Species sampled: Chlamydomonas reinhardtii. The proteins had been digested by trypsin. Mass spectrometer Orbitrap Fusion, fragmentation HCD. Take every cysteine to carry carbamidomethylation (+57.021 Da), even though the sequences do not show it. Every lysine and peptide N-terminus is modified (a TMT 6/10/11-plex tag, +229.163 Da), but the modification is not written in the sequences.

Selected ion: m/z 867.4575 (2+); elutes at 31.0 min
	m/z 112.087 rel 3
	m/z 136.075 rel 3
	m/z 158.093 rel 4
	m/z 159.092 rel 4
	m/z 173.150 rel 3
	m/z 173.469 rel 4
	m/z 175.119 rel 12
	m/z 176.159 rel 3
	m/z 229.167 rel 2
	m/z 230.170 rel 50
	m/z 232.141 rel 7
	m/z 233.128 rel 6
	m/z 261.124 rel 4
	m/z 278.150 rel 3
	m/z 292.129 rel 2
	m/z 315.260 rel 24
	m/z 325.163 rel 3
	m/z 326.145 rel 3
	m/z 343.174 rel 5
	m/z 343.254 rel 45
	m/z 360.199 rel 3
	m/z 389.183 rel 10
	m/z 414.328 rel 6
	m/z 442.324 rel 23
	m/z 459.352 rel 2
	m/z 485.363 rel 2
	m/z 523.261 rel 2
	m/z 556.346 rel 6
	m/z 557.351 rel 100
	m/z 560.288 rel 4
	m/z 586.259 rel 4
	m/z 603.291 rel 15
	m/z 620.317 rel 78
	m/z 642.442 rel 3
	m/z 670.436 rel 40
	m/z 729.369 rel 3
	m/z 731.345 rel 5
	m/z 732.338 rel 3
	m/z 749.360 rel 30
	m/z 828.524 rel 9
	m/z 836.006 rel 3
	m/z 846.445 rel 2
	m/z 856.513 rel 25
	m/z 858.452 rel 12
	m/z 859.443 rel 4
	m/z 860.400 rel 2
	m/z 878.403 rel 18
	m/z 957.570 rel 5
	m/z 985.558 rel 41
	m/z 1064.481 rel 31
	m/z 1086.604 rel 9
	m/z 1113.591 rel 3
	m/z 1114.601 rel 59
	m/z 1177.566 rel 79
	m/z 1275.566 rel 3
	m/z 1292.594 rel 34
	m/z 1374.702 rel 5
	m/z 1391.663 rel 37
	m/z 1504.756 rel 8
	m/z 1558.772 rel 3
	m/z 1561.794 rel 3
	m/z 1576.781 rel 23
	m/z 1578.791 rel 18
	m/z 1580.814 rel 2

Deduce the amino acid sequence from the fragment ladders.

The precursor's neutral mass is 1732.900 Da, given m/z 867.4575 and charge 2+.

y series | from C-terminus | start H2O + H+ (19.018):
y1 175.119: +156.101 = R
y2 232.141: +57.022 = G
y3 360.199: +128.058 = Q
y4 523.261: +163.062 = Y
y5 620.317: +97.056 = P
y6 749.360: +129.043 = E
y7 878.403: +129.043 = E
y8 1064.481: +186.078 = W
y9 1177.566: +113.085 = L/I
y10 1292.594: +115.028 = D
y11 1391.663: +99.069 = V
Last y -> MH+ (whole peptide): 342.24 = L/I with the terminal +229.16

Take a proton (1.007) as the start and read the b series from the N-terminus:
b1 343.254: +342.247 = L/I with the terminal +229.16
b2 442.324: +99.070 = V
b3 557.351: +115.027 = D
b4 670.436: +113.085 = L/I
b5 856.513: +186.077 = W
b6 985.558: +129.045 = E
b7 1114.601: +129.043 = E

The peptide LVDLWEEPYQGR is the match, with a theoretical mass of 1732.899 Da. Telling L from I takes more than these masses.

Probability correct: 0.99
Fragment annotation: 112.087: imm(R-NH3) | 136.075: imm(Y) | 158.093: y1-NH3 | 159.092: imm(W) | 175.119: y1 | 230.170: tag ion | 232.141: y2 | 233.128: PY-CO internal | 261.124: PY internal | 292.129: YQ internal | 315.260: a1 | 343.174: y3-NH3 | 343.254: b1 | 360.199: y3 | 389.183: PYQ internal | 414.328: a2 | 442.324: b2 | 523.261: y4 | 557.351: b3 | 603.291: y5-NH3 | 620.317: y5 | 642.442: a4 | 670.436: b4 | 731.345: y6-H2O | 732.338: y6-NH3 | 749.360: y6 | 828.524: a5 | 856.513: b5 | 858.452: precursor-H2O^2 | 860.400: y7-H2O | 878.403: y7 | 985.558: b6 | 1064.481: y8 | 1086.604: a7 | 1114.601: b7 | 1177.566: y9 | 1275.566: y10-NH3 | 1292.594: y10 | 1391.663: y11